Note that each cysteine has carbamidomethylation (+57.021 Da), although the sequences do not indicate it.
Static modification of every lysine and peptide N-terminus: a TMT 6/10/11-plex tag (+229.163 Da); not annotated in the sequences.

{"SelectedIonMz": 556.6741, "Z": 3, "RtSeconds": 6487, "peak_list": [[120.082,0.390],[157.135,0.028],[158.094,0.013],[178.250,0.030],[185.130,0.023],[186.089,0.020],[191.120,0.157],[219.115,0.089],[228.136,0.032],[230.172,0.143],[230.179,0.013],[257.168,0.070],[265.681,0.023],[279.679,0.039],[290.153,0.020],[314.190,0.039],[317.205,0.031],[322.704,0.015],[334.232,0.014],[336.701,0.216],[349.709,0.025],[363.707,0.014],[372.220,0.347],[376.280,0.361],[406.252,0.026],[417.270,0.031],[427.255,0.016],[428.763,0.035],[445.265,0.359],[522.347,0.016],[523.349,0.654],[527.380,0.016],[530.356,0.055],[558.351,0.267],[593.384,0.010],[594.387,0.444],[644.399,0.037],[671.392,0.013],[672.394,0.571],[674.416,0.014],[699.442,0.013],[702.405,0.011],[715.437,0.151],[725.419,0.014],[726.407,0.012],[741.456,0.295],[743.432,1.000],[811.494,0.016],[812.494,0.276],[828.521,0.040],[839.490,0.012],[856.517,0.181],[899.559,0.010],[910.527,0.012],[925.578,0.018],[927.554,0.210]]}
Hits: {"SQINAIAFAFK": 0.99}
Modified residues: only the fixed ones | Theoretical neutral mass: 1666.9812 Da | Precursor mass error: +11.5 ppm | Explained intensity: 85% | Source protein: DNA topoisomerase (ATP-hydrolyzing) (Dhaf_2677, B8FW91) | Position in protein: 528-538 | Protein's organism: Desulfitobacterium hafniense | Measured neutral mass: 1667.000 Da
Fragment matches: 120.082 immonium F, 157.135 AI-CO internal, 158.094 NA-CO internal, 185.130 AI internal, 186.089 NA internal, 191.120 AF-CO internal, 219.115 AF internal, 228.136 IN internal, 230.172 intact tag, 290.153 AFA internal, 317.205 b1, 376.280 y1, 417.270 a2, 427.255 b2-H2O, 445.265 b2, 523.349 y2, 530.356 a3, 558.351 b3, 594.387 y3, 644.399 a4, 672.394 b4, 715.437 a5, 725.419 b5-H2O, 726.407 b5-NH3, 741.456 y4, 743.432 b5, 812.494 y5, 828.521 a6, 839.490 b6-NH3, 856.517 b6, 899.559 a7, 910.527 b7-NH3, 925.578 y6, 927.554 b7

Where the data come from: Sample species: Desulfitobacterium hafniense DCB-2. Recorded for this sample: strain: DCB-2; material: cells; extract: OFF-Gel peptide fraction; fraction: 12. Digestion of the proteins employed trypsin. The measurements used Orbitrap Fusion Lumos as the mass spectrometer and HCD for fragmentation.